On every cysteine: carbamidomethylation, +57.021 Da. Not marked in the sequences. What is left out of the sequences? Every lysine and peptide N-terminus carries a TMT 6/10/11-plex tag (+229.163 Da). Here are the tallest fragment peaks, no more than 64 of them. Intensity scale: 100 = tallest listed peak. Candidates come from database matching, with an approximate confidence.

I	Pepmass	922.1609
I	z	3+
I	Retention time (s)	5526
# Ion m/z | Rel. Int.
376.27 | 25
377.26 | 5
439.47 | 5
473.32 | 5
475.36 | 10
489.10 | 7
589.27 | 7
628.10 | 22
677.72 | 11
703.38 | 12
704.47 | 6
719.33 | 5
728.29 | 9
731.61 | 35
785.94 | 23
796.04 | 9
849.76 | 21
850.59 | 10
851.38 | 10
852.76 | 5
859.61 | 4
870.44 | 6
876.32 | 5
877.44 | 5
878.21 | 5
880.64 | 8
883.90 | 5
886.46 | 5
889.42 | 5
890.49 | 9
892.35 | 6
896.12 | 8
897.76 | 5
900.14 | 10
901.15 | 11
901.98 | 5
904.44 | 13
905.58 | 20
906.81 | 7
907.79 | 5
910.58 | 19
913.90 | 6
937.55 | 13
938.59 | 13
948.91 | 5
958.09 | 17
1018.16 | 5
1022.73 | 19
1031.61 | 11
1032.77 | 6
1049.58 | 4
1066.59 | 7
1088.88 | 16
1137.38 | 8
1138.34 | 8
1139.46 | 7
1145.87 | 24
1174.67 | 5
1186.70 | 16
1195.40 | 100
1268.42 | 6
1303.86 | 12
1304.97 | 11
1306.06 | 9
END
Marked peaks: 376.27 is y1; 628.10 is b10++; 849.76 is b14++; 937.55 is y6; 703.38 is y4; 677.72 is b11++; 475.36 is y2; 728.29 is b12++; 1066.59 is y7; 589.27 is y3; 913.90 is b15++; 704.47 is y4 iso1; 377.26 is y1 iso1; 439.47 is b7++; 859.61 is b7-H2O; 1049.58 is y7-NH3
Top candidate: GAHGIIVVYDVTDQESFNNVK isolated at M+1
Confidence in the match: 20%
Also possible: GAHGIIVVYDVTDQ(+0.98)ESFNNVK [10%]; anything else [70%]
Either deamidation, or the instrument picked a heavier isotope.

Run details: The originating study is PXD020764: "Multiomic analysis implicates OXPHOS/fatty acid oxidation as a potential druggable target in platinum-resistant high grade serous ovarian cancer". The sample was sourced from Homo sapiens. Sample conditions: material: cells; health: high grade serous ovarian cancer; extract: acetyl-lysine peptide enrichment (acetylome); multiplexed conditions: cell line pairs (platinum-sensitive and resistant), carboplatin 8 h, 24 h or vehicle, plus bridge channel. Cleaved with trypsin. MS2 spectra: CID, acquired on Orbitrap Fusion. Fragment tolerance: 0.5 m/z.